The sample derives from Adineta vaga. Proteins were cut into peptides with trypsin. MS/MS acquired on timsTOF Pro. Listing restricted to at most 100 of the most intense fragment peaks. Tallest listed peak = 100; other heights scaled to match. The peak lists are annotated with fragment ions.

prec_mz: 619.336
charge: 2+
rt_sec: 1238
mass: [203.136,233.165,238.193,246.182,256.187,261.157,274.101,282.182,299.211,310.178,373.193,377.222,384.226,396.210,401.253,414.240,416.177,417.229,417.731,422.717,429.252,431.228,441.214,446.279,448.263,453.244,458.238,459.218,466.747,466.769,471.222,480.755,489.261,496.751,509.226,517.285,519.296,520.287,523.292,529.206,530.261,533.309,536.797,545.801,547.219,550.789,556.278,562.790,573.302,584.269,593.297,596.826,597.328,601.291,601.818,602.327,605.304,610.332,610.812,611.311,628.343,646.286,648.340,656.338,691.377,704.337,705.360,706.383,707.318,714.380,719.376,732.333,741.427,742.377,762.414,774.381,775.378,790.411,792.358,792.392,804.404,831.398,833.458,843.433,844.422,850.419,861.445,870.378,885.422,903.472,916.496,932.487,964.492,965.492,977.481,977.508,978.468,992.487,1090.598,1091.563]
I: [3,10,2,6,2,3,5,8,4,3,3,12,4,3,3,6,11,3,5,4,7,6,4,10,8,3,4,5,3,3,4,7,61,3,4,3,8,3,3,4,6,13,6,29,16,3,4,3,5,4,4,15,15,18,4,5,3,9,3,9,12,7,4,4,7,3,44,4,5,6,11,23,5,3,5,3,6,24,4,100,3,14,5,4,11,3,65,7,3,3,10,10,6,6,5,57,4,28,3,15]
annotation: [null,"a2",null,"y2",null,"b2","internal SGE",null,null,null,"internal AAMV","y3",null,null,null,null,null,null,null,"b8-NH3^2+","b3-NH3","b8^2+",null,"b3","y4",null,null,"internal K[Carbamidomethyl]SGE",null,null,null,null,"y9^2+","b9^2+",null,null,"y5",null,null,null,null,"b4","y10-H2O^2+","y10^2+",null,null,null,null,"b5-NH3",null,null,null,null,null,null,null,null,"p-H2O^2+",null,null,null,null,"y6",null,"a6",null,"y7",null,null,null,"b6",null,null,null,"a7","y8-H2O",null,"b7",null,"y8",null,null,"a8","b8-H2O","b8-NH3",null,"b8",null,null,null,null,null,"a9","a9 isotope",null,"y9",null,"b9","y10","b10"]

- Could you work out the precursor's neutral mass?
  Neutral mass = 2 × (m/z − 1.00728) = 1236.657 Da.

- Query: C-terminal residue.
  Lysine, K.

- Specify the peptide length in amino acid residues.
  Its length is 11 residues.

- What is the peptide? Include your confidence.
  FLK[Carbamidomethyl]SGEAAMVK (highly likely, 90%)

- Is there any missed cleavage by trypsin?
  No missed cleavages.

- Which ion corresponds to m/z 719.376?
  The peak at m/z 719.376 belongs to b6, i.e. the first 6 residues (FLKSGE), charge 1+.

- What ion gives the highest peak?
  The ion y8 accounts for m/z 792.392: the last 8 residues (SGEAAMVK), charge 1+.